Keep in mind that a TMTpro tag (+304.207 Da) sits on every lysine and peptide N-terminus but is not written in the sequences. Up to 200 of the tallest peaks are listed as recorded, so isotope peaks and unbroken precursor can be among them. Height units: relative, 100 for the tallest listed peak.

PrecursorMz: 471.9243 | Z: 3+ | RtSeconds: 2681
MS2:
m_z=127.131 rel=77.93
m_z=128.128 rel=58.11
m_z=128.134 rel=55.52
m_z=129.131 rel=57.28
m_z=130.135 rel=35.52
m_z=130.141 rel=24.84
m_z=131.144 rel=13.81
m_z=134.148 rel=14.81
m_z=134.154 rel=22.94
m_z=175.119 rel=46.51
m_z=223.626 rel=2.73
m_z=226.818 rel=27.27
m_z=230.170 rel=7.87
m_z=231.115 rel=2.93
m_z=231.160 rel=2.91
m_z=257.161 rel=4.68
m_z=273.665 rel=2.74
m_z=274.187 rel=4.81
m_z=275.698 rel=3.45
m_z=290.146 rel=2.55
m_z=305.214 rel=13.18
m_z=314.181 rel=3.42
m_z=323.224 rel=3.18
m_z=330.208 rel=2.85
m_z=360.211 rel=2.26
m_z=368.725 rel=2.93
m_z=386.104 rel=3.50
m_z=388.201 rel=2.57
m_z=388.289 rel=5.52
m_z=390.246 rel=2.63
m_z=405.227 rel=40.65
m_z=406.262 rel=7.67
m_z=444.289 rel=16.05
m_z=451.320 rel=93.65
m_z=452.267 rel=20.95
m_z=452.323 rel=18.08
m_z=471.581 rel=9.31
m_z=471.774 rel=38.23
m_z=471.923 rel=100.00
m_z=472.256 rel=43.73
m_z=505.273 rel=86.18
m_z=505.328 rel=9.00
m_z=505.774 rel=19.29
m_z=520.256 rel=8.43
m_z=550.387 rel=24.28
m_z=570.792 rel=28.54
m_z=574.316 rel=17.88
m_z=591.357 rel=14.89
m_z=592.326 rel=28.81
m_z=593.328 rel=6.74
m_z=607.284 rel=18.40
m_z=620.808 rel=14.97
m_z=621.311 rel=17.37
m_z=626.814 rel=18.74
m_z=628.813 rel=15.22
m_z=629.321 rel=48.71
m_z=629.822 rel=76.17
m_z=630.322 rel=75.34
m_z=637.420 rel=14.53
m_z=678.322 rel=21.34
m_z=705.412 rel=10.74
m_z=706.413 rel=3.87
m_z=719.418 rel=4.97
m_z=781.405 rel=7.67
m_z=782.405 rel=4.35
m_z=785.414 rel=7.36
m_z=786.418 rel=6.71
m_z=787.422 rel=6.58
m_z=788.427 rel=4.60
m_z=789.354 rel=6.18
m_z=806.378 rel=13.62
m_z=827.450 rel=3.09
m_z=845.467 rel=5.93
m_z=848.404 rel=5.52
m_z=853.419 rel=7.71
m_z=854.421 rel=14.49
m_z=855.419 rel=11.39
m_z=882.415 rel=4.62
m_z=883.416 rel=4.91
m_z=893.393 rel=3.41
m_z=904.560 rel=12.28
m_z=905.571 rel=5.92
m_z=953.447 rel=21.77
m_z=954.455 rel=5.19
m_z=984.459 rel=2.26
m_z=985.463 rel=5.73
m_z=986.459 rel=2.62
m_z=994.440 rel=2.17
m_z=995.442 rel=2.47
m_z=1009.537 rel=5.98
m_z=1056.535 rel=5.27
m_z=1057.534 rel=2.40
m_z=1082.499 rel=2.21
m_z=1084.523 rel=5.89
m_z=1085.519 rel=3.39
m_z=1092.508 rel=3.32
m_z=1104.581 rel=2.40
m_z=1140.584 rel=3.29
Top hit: RFQASDMVR
How sure: almost certain
Modifications: only the fixed ones; Formula: C54[13C]7H101N17[15N]2O17S; Calculated mass: 1412.7519 Da; Precursor mass error: -0.6 ppm; Explained intensity: 52%; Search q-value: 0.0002; Observed mass: 1412.751 Da; Stretches of unproven order: none
Matched peaks: 127.131: reporter, 128.128: reporter, 128.134: reporter, 129.131: reporter, 130.135: reporter, 130.141: reporter, 131.144: reporter, 134.148: reporter, 134.154: reporter, 175.119: y1, 231.160: b1++, 257.161: y2-NH3, 274.187: y2, 305.214: whole tag, 360.211: b3-NH3++, 368.725: b3++, 388.201: y3-NH3, 405.227: y3, 471.923: p+++, 472.256: p+++ iso1, 505.273: b6++, 505.774: b6++ iso1, 520.256: y4, 570.792: b7++, 591.357: b2-NH3, 607.284: y5, 678.322: y6, 719.418: b3-NH3, 789.354: y7-NH3, 806.378: y7, 953.447: y8, 954.455: y8 iso1, 1009.537: b6, 1140.584: b7

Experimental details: The digest was prepared with trypsin. Acquisition instrument: Orbitrap Fusion Lumos.